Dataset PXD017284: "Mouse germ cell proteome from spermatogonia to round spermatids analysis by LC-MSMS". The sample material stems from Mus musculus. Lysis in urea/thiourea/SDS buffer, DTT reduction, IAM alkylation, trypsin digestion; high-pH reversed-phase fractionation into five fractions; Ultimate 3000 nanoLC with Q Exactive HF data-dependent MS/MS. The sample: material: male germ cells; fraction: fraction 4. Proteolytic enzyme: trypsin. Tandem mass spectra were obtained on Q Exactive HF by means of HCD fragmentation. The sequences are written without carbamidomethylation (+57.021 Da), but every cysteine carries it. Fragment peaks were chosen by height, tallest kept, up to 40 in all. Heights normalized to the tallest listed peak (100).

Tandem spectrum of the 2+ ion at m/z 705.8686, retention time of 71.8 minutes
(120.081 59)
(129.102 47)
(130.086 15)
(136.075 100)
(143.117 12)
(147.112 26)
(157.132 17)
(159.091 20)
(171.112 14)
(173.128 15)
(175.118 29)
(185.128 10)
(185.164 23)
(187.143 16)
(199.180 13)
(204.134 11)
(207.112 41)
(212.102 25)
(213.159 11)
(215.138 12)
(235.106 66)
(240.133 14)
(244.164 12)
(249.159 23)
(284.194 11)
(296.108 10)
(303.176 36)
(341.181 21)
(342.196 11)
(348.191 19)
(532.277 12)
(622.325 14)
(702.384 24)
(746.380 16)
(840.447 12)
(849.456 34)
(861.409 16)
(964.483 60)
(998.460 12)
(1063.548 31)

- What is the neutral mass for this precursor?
  1409.723 Da, from (m/z − 1.00728) × 2.

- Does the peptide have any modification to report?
  The answer is no.

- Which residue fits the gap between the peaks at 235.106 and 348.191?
  Observed 113.085, residue mass 113.084, matched to leucine or isoleucine (L/I).

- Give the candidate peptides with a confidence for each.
  YALVDFGLAQGTR
Estimated confidence: 99%

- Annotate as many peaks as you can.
  120.081 imm(F)
136.075 imm(Y)
143.117 int GL-CO
157.132 int AL-CO
171.112 int GL
175.118 y1
185.128 int AL
185.164 int LV-CO
207.112 a2
213.159 int LV
235.106 b2
284.194 int ALV
348.191 b3
532.277 y5
702.384 y7
849.456 y8
964.483 y9
1063.548 y10